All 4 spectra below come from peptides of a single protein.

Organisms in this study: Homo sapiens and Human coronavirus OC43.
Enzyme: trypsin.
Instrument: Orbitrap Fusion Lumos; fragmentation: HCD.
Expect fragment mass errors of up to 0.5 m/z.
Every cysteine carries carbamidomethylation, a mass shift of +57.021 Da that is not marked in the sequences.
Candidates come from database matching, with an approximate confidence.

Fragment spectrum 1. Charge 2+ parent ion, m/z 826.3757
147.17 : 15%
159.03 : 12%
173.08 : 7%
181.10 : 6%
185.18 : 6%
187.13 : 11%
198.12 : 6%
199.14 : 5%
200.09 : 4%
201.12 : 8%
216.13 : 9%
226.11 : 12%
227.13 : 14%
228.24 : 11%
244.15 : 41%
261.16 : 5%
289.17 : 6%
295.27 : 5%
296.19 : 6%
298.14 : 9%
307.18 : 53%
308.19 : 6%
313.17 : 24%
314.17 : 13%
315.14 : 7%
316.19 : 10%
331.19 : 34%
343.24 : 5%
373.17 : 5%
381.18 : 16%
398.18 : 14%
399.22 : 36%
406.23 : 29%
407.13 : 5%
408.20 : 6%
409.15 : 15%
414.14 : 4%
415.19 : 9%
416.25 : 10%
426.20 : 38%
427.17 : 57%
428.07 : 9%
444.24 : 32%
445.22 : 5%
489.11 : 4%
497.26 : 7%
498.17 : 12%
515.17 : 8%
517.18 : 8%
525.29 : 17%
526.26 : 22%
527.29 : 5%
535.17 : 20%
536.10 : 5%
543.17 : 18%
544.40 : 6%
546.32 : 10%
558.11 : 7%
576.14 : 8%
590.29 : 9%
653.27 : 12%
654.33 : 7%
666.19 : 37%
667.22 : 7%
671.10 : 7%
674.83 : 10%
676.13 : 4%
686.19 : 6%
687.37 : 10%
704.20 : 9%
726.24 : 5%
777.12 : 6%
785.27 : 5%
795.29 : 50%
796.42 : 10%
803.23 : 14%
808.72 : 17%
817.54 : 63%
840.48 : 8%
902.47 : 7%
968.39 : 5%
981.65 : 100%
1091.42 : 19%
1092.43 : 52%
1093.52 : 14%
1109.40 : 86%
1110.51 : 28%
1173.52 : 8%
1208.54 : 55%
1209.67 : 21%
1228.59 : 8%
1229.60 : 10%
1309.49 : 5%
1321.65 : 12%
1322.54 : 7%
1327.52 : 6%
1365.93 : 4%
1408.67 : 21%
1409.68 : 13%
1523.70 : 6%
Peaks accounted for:
  147.17 y1
  307.18 y2
  406.23 y3
  535.17 y4
  666.19 y5
  795.29 y6
  398.18 y6^2
  981.65 y7
  1109.40 y8
  1208.54 y9
  1321.65 y10
  1408.67 y11
  1523.70 y12
  244.15 b2
  331.19 b3
  444.24 b4
  543.17 b5
  289.17 y2-H2O
  517.18 y4-H2O
  1091.42 y8-H2O
  226.11 b2-H2O
  227.13 b2-NH3
  313.17 b3-H2O
  426.20 b4-H2O
  427.17 b4-NH3
  525.29 b5-H2O
  526.26 b5-NH3
  653.27 b6-H2O
  840.48 b7-NH3
  968.39 b8-H2O
  1228.59 b10-H2O
  1229.60 b10-NH3
  1327.52 b11-H2O
  216.13 a2
  416.25 a4
  515.17 a5
  817.54 parent-H2O^2
  159.03 imm. W
  407.13 y3 M+1
  428.07 b4-NH3 M+1
  445.22 b4 M+1
  527.29 b5-NH3 M+1
  536.10 y4 M+1
  667.22 y5 M+1
  796.42 y6 M+1
  1110.51 y8 M+1
  1209.67 y9 M+1
  1322.54 y10 M+1
  1409.68 y11 M+1
Interpretation: QDSLVQWEMEVCK
Posterior probability: 99%
Next best: none found

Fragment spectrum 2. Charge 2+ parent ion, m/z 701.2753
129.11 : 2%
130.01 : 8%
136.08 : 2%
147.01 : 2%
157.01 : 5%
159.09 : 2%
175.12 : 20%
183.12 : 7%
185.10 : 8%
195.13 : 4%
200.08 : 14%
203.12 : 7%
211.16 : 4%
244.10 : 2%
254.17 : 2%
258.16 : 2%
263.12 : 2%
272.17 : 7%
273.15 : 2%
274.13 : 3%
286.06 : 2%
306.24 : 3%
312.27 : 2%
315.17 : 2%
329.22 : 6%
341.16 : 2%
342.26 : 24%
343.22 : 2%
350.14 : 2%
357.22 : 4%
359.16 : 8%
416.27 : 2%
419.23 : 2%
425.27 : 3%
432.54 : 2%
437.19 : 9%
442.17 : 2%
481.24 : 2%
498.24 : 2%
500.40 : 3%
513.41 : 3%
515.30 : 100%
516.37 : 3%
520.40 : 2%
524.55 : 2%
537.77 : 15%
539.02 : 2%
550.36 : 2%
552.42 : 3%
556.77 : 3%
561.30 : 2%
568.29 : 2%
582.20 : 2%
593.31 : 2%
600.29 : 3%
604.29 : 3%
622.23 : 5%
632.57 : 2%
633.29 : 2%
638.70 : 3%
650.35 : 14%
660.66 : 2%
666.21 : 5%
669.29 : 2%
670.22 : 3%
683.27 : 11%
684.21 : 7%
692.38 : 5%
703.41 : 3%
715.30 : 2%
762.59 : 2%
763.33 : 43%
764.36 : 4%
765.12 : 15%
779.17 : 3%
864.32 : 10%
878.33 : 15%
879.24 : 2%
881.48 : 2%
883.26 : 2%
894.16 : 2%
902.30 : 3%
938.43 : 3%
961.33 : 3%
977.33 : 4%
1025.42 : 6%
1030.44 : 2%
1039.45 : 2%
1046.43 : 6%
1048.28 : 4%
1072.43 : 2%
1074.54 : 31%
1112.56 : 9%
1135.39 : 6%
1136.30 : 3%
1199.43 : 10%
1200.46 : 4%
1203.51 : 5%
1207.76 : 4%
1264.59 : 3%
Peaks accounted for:
  306.24 y2
  437.19 y3
  666.21 y5
  763.33 y6
  878.33 y7
  1025.42 y8
  1112.56 y9
  556.77 y9^2
  1199.43 y10
  600.29 y10^2
  203.12 b2
  157.01 y1-H2O
  419.23 y3-H2O
  185.10 b2-H2O
  272.17 b3-H2O
  359.16 b4-H2O
  175.12 y1 or a2
  764.36 y6 M+1
  879.24 y7 M+1
  1200.46 y10 M+1
Interpretation: TTSSM(+15.99)DPNDMMR
Posterior probability: 99%
Next best: none found

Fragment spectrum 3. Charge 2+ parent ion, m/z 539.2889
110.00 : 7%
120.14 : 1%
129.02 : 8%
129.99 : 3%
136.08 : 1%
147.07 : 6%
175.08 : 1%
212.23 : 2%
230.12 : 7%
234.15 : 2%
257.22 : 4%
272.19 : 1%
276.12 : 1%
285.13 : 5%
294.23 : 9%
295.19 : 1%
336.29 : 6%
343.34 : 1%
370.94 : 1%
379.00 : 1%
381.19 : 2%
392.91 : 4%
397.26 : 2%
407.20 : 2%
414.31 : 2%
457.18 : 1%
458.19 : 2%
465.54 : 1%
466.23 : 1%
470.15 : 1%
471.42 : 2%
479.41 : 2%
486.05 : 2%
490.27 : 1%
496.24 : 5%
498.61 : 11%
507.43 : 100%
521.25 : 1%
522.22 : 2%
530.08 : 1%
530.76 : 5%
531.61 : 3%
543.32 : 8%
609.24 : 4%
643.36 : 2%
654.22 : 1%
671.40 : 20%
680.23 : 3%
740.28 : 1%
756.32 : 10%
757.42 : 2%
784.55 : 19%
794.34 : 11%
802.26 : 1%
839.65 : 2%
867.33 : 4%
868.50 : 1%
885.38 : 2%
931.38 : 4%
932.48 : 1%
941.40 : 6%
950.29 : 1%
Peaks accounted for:
  147.07 y1
  294.23 y2
  543.32 b5
  671.40 b6
  784.55 b7
  931.38 b8
  397.26 b4-NH3
  932.48 b8 M+1
Interpretation: RGSLEQIM(+15.99)K
Posterior probability: 99%
Next best: none found

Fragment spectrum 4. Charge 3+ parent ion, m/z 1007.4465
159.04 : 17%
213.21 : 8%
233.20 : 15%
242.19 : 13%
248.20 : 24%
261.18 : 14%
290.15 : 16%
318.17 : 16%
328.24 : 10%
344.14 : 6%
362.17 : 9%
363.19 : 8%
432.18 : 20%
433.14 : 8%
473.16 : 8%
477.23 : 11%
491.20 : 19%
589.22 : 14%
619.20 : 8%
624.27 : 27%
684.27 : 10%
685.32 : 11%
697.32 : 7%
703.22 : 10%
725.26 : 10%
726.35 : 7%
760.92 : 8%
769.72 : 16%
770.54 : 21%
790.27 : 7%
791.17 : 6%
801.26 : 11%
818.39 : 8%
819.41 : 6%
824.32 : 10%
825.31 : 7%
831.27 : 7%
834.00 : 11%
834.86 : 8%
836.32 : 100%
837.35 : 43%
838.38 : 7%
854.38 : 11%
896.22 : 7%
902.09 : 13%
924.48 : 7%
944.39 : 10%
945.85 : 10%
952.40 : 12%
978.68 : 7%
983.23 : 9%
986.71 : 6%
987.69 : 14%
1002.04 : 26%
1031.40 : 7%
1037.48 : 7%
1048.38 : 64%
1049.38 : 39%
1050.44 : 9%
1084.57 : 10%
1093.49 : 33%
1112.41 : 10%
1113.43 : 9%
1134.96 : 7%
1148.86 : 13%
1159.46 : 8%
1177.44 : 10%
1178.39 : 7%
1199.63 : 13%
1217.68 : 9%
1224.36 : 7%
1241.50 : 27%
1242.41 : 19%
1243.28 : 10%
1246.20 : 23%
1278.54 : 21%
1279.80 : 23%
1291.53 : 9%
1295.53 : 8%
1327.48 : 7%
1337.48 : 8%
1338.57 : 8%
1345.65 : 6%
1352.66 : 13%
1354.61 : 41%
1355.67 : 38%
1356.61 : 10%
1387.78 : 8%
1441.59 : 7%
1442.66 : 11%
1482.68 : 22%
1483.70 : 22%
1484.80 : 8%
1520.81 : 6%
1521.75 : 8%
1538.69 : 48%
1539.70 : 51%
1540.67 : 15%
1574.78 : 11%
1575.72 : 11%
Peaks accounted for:
  248.20 y2
  477.23 y4
  624.27 y5
  836.32 y7
  1048.38 y9
  1177.44 y10
  589.22 y10^2
  1278.54 y11
  1441.59 y12
  1538.69 y13
  769.72 y13^2
  834.00 y14^2
  1148.86 y19^2
  1295.53 y22^2
  902.09 y23^3
  318.17 b2
  432.18 b3
  725.26 b6
  854.38 b7
  1112.41 b9
  1241.50 b10
  1354.61 b11
  1482.68 b12
  790.27 b13^2
  818.39 y7-H2O
  1031.40 y9-NH3
  1159.46 y10-H2O
  1521.75 y13-NH3
  290.15 a2
  697.32 a6
  159.04 imm. W
  433.14 b3 M+1
  837.35 y7 M+1
  1049.38 y9 M+1
  1113.43 b9 M+1
  1178.39 y10 M+1
  1242.41 b10 M+1
  1355.67 b11 M+1
  1483.70 b12 M+1
  1539.70 y13 M+1
Interpretation: WMNVGHEEEELKPYTEPDPDFNDTK
Posterior probability: 99%
Next best: none found

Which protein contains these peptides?
Serine/threonine-protein kinase MARK1 (MARK1, Q9P0L2, Homo sapiens).

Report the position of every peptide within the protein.
RGSLEQIMK (299-307), WMNVGHEEEELKPYTEPDPDFNDTK (310-334), TTSSMDPNDMMR (708-719), QDSLVQWEMEVCK (749-761).

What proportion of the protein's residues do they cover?
A total of 59 of 795 residues (7%).